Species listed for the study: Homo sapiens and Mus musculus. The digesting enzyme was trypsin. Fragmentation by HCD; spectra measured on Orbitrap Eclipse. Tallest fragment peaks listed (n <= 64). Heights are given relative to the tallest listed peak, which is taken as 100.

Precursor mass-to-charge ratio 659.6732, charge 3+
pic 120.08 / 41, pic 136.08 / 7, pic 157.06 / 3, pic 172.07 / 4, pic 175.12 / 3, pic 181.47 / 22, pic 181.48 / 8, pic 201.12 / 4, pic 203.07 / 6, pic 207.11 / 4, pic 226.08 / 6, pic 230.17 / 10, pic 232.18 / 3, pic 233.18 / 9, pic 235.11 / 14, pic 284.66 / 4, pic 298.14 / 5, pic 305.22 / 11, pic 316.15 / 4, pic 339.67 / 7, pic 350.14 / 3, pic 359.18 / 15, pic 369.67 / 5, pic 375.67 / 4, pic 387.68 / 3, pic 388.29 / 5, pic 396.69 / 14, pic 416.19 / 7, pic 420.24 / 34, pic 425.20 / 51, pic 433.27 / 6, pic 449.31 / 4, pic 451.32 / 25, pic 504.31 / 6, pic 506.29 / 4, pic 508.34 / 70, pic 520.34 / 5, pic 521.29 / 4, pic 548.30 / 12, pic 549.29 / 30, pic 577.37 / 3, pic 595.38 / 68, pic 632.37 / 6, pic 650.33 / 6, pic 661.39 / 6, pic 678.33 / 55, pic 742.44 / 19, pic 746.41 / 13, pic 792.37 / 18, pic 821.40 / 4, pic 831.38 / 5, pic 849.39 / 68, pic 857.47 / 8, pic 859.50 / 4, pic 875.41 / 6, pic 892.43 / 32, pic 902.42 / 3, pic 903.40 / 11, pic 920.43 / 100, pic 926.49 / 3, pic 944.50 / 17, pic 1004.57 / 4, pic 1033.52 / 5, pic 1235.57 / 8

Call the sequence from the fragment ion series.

The precursor is at m/z 659.6732, its charge is 3+, and its neutral mass is 1975.998 Da.

y series, read from the C-terminus, starting from water plus a proton (19.018):
y1 451.32: +432.30 = K(+304.21)
y2 508.34: +57.02 = G
y3 595.38: +87.04 = S
y4 742.44: +147.06 = F
y5 857.47: +115.03 = D
y6 944.50: +87.03 = S
Remaining mass between the last y ion and MH+: 1032.51 = a gap, left open

b ladder, read from the N-terminal end, beginning with a proton (1.007):
b1 420.24: +419.23 = D with the terminal +304.21
b2 549.29: +129.05 = E
b3 678.33: +129.04 = E
b4 792.37: +114.04 = N
b5 849.39: +57.02 = G
b6 920.43: +71.04 = A
b7 1033.52: +113.09 = L/I
b9 1235.57: +202.05 = possibly D + S

[+304.2071]-DEENGAISDFSGK[+304.2071] is the matched peptide, and its calculated mass is 1975.998 Da. These steps cannot tell L from I.

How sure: 99%
Interpreted peaks:
451.32 y1
508.34 y2
595.38 y3
742.44 y4
857.47 y5
944.50 y6
420.24 b1
549.29 b2
678.33 b3
792.37 b4
849.39 b5
920.43 b6
1033.52 b7
1235.57 b9
577.37 y3-H2O
926.49 y6-H2O
831.38 b5-H2O
902.42 b6-H2O
903.40 b6-NH3
521.29 a2
650.33 a3
821.40 a5
892.43 a6
172.07 internal NG
201.12 internal IS
203.07 internal SD
207.11 internal FS-CO
235.11 internal FS
298.14 internal ISD-H2O
316.15 internal ISD
350.14 internal SDF
120.08 immonium F
305.22 intact tag